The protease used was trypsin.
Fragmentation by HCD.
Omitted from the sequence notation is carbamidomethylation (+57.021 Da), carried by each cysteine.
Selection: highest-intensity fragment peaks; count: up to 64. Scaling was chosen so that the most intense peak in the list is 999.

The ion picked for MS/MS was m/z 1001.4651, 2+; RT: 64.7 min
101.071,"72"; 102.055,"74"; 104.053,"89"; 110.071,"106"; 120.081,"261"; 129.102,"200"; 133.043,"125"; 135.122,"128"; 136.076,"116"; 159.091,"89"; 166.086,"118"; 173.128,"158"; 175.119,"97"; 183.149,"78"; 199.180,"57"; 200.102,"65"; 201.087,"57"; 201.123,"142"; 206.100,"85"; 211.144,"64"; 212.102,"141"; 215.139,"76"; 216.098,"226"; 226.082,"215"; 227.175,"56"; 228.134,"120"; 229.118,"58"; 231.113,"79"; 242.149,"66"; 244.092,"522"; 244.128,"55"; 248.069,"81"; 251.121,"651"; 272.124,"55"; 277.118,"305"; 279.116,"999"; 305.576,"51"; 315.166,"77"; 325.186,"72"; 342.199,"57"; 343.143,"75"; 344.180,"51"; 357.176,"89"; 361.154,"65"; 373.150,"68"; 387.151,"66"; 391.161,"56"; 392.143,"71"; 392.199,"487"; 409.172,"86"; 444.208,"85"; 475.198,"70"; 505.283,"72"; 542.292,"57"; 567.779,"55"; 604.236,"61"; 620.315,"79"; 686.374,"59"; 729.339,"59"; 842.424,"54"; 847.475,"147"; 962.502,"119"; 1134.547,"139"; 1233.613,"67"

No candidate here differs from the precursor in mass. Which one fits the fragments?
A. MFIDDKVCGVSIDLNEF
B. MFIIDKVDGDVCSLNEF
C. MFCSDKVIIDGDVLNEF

Option B, MFIIDKVDGDVCSLNEF.

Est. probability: 0.99
Matched peaks: 166.09: y1; 409.17: y3; 279.12: b2; 392.20: b3; 505.28: b4; 620.32: b5; 847.48: b7; 962.50: b8; 1134.55: b10; 567.78: b10^2; 1233.61: b11; 277.12: y2-18; 391.16: y3-18; 392.14: y3-17; 251.12: a2; 173.13: int(SL-28); 199.18: int(II-28); 201.12: int(SL); 216.10: int(NE-28); 226.08: int(NE-18); 227.18: int(II); 228.13: int(LN); 229.12: int(ID); 244.09: int(NE); 244.13: int(DK); 248.07: int(CS); 272.12: int(VDG); 315.17: int(SLN); 343.14: int(CSL-18); 357.18: int(LNE); 361.15: int(CSL); 387.15: int(VDGD); 444.21: int(SLNE); 475.20: int(CSLN); 102.06: Imm-E; 104.05: Imm-M; 120.08: Imm-F; 133.04: Imm-C(cam)